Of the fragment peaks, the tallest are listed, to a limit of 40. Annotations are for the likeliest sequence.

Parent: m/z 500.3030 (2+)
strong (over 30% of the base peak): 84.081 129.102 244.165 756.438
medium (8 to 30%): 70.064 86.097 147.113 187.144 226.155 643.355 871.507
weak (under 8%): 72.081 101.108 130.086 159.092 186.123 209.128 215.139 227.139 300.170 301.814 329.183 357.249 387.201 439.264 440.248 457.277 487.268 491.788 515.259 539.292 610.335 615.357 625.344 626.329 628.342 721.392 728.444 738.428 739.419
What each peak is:
| m/z | ion |
|---|---|
| 147.113 | y1 |
| 244.165 | y2 |
| 357.249 | y3 |
| 871.507 | y8 |
| 186.123 | b2 |
| 457.277 | b5 |
| 643.355 | b6 |
| 756.438 | b7 |
| 129.102 | y1-18 |
| 130.086 | y1-17 |
| 226.155 | y2-18 |
| 227.139 | y2-17 |
| 439.264 | b5-18 |
| 440.248 | b5-17 |
| 625.344 | b6-18 |
| 626.329 | b6-17 |
| 738.428 | b7-18 |
| 739.419 | b7-17 |
| 101.108 | a1 |
| 615.357 | a6 |
| 728.444 | a7 |
| 491.788 | precursor-17^2 |
| 300.170 | int(LW) |
| 329.183 | int(GASL) |
| 387.201 | int(SLW) |
| 70.064 | imm P |
| 84.081 | imm K-17 |
| 86.097 | imm L/I |
| 159.092 | imm W |
Possible sequences:
- KGASLWIPK, probability 0.99
Chemical formula: C48H78N12O11 | Share of listed intensity explained: 90% | Backbone bonds with an ion: 6 of 8 | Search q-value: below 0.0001 | Protein match: Fatty acid synthase subunit alpha (SMACR_00841, A0A8S8ZM27) | Species: Sordaria macrospora

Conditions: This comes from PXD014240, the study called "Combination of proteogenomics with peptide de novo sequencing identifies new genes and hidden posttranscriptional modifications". The sample is from Sordaria macrospora. The sample: strain: R19027 (wild type); genotype: wild type; genome: PRJNA391581; material: mycelium; time: 7 days; medium: BMM liquid medium; method: trypsin digestion, pH 8. Protease used: trypsin.